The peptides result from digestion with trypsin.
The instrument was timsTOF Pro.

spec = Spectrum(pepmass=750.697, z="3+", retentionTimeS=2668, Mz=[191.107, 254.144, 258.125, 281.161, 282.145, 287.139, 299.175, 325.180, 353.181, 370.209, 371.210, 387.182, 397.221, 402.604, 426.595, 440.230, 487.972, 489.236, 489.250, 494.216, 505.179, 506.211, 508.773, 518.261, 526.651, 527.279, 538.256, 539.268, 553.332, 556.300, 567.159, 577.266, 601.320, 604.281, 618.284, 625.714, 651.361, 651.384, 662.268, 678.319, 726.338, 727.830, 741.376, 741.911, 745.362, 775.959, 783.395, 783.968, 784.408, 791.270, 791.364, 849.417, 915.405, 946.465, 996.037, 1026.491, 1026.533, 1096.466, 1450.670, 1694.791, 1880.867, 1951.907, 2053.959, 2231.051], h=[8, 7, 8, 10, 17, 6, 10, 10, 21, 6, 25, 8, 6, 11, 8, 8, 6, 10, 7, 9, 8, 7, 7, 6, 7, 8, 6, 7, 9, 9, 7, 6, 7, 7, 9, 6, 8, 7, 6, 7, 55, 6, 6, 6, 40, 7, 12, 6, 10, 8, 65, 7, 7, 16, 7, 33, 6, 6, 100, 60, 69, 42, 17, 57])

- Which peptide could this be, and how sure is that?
  QAVAWLMPFMEAEKEGQER
Conf.: 99%

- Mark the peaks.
  y4 at 489.236, y5 at 618.284, y8 at 946.465, y9(2+) at 538.256, y12 at 1450.670, y13(2+) at 791.364, y14 at 1694.791, y15 at 1880.867, y16 at 1951.907, b3 at 299.175, b4 at 370.209, y2-NH3 at 287.139, b3-H2O at 281.161, b3-NH3 at 282.145, b4-NH3 at 353.181, b5-NH3 at 539.268, b6-H2O at 651.361, b7-NH3 at 783.395, b9-H2O at 1026.533, int(AW) at 258.125, int(AWL) at 371.210, int(LMPF) at 489.250

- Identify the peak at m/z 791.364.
  For m/z 791.364, the assignment is y13(2+): the last 13 residues (MPFMEAEKEGQER), charge 2+.

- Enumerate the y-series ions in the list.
  y4, y5, y8, y9, y12, y13, y14, y15 and y16.